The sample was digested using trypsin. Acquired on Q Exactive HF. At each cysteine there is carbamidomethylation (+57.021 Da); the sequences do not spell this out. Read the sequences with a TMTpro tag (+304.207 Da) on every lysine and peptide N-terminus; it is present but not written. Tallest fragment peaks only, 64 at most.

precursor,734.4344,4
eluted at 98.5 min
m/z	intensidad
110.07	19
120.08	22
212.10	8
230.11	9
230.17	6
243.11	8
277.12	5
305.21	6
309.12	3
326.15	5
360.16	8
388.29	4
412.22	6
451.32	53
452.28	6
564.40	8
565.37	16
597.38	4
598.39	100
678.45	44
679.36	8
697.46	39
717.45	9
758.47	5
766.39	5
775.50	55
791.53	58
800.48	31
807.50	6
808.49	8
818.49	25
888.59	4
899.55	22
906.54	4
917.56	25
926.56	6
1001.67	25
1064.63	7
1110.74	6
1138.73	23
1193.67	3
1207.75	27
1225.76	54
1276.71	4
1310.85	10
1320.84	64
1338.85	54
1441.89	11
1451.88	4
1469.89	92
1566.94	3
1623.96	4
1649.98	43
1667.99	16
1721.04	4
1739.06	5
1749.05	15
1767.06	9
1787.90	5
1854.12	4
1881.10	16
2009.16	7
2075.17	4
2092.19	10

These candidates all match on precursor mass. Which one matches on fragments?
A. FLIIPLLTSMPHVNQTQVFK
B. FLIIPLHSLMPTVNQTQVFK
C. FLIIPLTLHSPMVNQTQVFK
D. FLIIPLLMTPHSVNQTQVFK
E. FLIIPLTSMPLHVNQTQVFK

Select B (FLIIPLHSLMPTVNQTQVFK).

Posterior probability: 99%
Peak assignments:
  451.32 y1
  598.39 y2
  697.46 y3
  926.56 y5
  452.28 b1
  565.37 b2
  678.45 b3
  791.53 b4
  888.59 b5
  1001.67 b6
  1138.73 b7
  1225.76 b8
  1338.85 b9
  1469.89 b10
  1566.94 b11
  1667.99 b12
  1767.06 b13
  1881.10 b14
  2009.16 b15
  807.50 y4-H2O
  808.49 y4-NH3
  1207.75 b8-H2O
  1320.84 b9-H2O
  1451.88 b10-H2O
  1649.98 b12-H2O
  1749.05 b13-H2O
  2092.19 b16-H2O
  1110.74 a7
  1310.85 a9
  1441.89 a10
  1739.06 a13
  212.10 int QT-H2O
  230.11 int QT
  243.11 int NQ
  412.22 int PTVN
  679.36 int PLHSLM
  110.07 immonium H
  120.08 immonium F
  305.21 whole tag